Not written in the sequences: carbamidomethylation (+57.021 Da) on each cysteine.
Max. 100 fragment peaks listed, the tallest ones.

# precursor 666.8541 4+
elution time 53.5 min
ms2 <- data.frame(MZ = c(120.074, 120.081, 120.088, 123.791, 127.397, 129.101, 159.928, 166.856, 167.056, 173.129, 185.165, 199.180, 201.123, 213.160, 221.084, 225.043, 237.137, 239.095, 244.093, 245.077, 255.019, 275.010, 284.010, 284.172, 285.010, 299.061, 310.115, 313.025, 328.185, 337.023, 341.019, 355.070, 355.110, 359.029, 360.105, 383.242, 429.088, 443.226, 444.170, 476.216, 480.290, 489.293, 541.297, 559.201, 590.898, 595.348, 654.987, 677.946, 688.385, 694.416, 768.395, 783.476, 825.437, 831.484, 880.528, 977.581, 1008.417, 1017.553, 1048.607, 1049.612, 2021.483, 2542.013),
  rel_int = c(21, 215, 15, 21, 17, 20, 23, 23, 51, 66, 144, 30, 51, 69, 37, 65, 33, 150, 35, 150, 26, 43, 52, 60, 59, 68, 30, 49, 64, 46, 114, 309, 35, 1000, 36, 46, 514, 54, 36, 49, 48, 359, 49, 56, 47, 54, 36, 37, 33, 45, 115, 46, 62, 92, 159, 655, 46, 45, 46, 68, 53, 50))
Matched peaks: {"y2 +HK": 284.172, "y3 +V": 383.242, "y7": 783.476, "y8 +P": 880.528, "y9 +P": 977.581, "y9^2": 489.293, "y10 +A": 1048.607, "y14^2": 768.395, "b2 +IV": 213.160, "b3 +D": 328.185, "b5 +VN": 541.297, "y1-H2O": 129.101, "y9-H2O^2": 480.290, "a2": 185.165, "internal-DED": 360.105, "internal-EDQA": 444.170, "internal-DVNF": 476.216, "internal-PPSSLL": 595.348, "immonium F": 120.081}
Candidate peptides:
1) IVDVNFQSLLDEDQAPPSSLLVHK, 0.90
Error: +2.5 ppm
Intensity explained: 37%
Observed mass: 2663.387 Da
Order not shown by the fragments: I1-V2, V4-N5, F6-L10, D11-Q14, S18-L21, H23-K24

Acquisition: Derived from Homo sapiens. Proteolytic enzyme: trypsin. Acquired with HCD fragmentation.